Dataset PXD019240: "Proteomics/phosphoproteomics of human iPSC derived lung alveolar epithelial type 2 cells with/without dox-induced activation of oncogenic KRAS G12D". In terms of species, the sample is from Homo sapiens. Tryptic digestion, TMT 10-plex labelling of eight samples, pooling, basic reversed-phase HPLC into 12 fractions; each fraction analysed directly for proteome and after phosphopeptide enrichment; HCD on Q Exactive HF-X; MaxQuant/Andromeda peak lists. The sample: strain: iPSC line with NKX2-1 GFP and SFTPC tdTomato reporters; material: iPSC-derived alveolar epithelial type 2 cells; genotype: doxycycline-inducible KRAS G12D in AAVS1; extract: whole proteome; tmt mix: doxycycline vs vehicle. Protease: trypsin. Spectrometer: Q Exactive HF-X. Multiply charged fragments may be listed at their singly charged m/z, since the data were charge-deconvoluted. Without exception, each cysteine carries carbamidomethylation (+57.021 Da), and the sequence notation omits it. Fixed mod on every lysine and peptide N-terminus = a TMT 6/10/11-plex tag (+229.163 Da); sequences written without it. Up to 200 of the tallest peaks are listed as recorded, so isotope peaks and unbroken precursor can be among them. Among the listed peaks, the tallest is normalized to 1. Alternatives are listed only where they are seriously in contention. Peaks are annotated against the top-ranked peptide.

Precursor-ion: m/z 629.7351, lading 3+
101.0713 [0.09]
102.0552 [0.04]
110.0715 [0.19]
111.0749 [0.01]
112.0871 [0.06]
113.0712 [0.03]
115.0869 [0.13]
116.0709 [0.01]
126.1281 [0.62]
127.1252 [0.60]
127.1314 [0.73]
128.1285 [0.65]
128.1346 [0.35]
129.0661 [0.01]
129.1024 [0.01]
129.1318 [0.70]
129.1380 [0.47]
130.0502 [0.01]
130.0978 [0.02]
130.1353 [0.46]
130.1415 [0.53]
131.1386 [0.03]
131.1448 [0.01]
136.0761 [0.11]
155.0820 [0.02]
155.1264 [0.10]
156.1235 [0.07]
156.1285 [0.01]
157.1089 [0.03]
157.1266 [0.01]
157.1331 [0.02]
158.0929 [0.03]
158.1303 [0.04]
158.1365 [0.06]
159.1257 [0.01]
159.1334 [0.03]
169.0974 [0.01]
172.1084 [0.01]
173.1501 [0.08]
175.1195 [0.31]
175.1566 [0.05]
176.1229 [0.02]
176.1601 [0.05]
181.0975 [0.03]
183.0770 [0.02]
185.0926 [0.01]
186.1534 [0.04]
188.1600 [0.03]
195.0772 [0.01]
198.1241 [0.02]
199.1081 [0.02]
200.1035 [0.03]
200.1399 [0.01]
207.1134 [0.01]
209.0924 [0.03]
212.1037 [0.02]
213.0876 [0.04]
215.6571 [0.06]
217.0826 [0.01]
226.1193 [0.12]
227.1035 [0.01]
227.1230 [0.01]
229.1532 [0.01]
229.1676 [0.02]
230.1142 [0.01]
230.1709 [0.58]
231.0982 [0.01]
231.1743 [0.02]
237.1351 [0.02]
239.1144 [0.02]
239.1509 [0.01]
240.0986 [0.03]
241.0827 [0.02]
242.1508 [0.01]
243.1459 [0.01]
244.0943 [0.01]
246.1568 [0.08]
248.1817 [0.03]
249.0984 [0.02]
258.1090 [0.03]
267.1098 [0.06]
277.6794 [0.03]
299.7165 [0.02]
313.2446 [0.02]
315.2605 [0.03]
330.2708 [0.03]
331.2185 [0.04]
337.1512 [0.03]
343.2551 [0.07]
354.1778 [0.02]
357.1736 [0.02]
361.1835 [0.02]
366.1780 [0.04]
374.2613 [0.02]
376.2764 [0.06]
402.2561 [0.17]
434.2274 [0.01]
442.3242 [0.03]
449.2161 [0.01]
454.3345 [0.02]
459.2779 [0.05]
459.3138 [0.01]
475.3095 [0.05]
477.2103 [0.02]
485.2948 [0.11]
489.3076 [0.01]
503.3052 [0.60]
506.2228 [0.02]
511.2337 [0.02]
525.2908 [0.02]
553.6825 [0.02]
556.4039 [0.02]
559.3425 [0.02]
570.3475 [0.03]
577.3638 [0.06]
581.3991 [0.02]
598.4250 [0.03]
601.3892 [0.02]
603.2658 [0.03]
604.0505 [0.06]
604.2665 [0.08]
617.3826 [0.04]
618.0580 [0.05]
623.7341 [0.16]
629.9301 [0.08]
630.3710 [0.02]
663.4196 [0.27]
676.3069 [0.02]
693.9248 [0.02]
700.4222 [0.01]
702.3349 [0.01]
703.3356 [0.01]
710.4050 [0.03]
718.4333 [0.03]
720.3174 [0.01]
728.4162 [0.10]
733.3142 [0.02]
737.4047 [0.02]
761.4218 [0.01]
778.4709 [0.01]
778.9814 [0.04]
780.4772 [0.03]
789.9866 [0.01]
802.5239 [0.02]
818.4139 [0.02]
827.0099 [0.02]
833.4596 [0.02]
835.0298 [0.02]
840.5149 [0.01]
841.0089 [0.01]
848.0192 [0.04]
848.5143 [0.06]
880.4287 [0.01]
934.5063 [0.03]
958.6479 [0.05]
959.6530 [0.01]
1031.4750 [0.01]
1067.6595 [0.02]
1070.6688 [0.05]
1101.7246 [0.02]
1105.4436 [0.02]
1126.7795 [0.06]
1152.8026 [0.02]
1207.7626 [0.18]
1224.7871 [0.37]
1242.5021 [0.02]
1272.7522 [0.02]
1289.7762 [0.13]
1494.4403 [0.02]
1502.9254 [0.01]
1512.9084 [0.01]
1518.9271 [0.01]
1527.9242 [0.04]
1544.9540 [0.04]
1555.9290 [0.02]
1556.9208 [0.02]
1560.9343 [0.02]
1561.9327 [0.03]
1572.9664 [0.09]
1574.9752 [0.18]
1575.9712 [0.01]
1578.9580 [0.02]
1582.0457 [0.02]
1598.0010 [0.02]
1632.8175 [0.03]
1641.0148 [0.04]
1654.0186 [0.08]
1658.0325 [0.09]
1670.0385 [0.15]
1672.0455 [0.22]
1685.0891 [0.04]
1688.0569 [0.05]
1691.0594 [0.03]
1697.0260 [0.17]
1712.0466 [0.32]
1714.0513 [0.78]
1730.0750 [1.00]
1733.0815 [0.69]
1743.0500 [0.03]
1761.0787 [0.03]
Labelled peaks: {"112.09": "imm(R-NH3)", "126.13": "reporter ion", "127.13": "reporter ion", "127.13": "reporter ion", "128.13": "reporter ion", "128.13": "reporter ion", "129.13": "reporter ion", "129.14": "reporter ion", "130.14": "reporter ion", "130.14": "reporter ion", "131.14": "reporter ion", "131.14": "reporter ion", "157.11": "y1-H2O", "158.09": "y1-NH3", "175.12": "y1", "176.12": "y1 isotope", "230.17": "tag ion", "231.17": "tag ion isotope", "299.72": "b3 2+", "315.26": "a1", "343.26": "b1", "442.32": "b2", "581.40": "b3-NH3", "598.43": "b3", "623.73": "precursor-H2O 3+", "663.42": "y3", "761.42": "y4-NH3", "1207.76": "b7-NH3", "1224.79": "b7", "1272.75": "y7-NH3", "1289.78": "y7", "1527.92": "y9-NH3", "1544.95": "y9", "1582.05": "b8"}
Putative peptide: LVRPKGDKMR
P(correct): 98%
Alternatives: nothing close
Modifications: only the fixed ones | Elemental formula: C75[13C]12H154N21[15N]3O19S | Theoretical neutral mass: 1886.1856 Da | Error: -1.1 ppm | Matched intensity: 45% | Backbone bonds with an ion: 6 of 9 | Protein: Serpin H1 (SERPINH1, P50454) | Protein positions: 406-415 | Organism: Homo sapiens